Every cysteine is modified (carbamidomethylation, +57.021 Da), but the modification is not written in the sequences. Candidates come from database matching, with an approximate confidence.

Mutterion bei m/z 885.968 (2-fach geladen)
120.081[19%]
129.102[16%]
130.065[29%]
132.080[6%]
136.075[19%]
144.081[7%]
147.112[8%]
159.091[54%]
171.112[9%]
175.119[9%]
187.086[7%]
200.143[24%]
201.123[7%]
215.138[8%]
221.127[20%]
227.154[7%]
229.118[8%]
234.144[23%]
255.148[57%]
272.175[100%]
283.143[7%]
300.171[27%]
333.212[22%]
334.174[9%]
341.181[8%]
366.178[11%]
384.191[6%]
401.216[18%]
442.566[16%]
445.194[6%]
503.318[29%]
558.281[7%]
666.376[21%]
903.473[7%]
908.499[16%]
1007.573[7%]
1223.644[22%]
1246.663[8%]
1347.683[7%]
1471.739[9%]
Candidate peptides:
- WLTFSEVELYGIVSK, probability 99%
Modifications: none; Chemical formula: C85H127N17O24; Matched intensity: 64%; Bonds covered: 10 of 14; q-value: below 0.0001; From protein: Lipoprotein (HMPREF9195_01444, A0AA87NQL0); Position in protein: 581-595; Residues whose order the peaks leave open: W1-L2, S5-E6, E8-L9, G11-I12
Labelled peaks: immonium F (120.081), y_1-H2O (129.102), immonium Y (136.075), y_1 (147.112), immonium W (159.091), int GI (171.112), int EV-CO (201.123), int LT (215.138), int EV (229.118), y_2 (234.144), a_2 (272.175), b_2 (300.171), y_3 (333.212), int LYG (334.174), b_3 (401.216), int SEVE (445.194), y_5 (503.318), y_6 (666.376), y_8 (908.499), y_9 (1007.573), y_11 (1223.644)

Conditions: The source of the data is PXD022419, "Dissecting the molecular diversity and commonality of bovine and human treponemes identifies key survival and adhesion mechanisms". The sample: material: cell pellet. The digestion used trypsin. MS used: Q Exactive.